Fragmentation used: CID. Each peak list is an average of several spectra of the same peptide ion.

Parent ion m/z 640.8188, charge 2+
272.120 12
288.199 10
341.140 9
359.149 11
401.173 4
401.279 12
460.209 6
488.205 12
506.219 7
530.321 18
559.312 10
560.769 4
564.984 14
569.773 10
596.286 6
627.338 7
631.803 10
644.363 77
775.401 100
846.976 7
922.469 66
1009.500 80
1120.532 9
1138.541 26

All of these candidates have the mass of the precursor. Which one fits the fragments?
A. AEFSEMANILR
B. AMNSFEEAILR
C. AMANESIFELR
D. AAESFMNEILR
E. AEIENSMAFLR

The answer is D. Matches among the b and y ions: 2 for A, 2 for B, 1 for C, 12 for D and 1 for E.

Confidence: 99%
Labelled peaks: y2 at 288.199; y3 at 401.279; y4 at 530.321; y5 at 644.363; y6 at 775.401; y7 at 922.469; y8 at 1009.500; y9 at 1138.541; y9++ at 569.773; b3 at 272.120; b4 at 359.149; b5 at 506.219; y5-NH3 at 627.338; y9-H2O at 1120.532; y9-H2O++ at 560.769; y10-H2O++ at 596.286; b4-H2O at 341.140; b5-H2O at 488.205; parent-H2O++ at 631.803